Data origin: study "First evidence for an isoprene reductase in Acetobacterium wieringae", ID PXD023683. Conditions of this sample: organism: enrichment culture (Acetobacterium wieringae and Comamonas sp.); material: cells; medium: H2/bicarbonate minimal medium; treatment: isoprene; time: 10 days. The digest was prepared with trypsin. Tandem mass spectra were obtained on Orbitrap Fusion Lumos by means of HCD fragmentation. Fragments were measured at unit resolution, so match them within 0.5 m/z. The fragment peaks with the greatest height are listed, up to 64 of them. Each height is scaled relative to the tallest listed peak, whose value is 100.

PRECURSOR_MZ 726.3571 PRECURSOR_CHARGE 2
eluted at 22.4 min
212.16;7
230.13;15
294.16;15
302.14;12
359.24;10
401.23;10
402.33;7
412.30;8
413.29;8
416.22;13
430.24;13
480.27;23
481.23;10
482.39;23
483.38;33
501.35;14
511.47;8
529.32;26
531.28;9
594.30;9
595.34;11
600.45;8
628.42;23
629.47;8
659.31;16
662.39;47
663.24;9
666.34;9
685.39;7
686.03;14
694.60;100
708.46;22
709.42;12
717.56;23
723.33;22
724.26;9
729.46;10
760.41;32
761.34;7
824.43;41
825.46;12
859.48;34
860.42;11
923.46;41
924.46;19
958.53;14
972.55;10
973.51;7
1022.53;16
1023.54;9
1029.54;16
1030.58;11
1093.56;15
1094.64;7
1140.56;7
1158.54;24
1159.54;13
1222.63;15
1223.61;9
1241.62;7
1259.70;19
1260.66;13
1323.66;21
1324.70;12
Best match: KTEAVVTGADGEM[+15.9949]K
Assignment confidence: firm
Could also be: -
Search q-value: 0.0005 | Observed mass: 1450.700 Da | Order not fixed by the main ion series: M13-K14
Fragment annotation:
212.16 b2-18
230.13 b2
294.16 y2
359.24 b3
412.30 b4-18
430.24 b4
480.27 y4
501.35 a5
511.47 b5-18
529.32 b5
595.34 y5
600.45 a6
628.42 b6
629.47 b6 13C
662.39 y13^2
666.34 y6
717.56 precursor-18^2
723.33 y7
724.26 y7 13C
729.46 b7
824.43 y8
825.46 y8 13C
923.46 y9
924.46 y9 13C
972.55 b10
973.51 b10 13C
1022.53 y10
1023.54 y10 13C
1029.54 b11
1030.58 b11 13C
1093.56 y11
1094.64 y11 13C
1140.56 b12-18
1158.54 b12
1159.54 b12 13C
1222.63 y12
1223.61 y12 13C
1323.66 y13
1324.70 y13 13C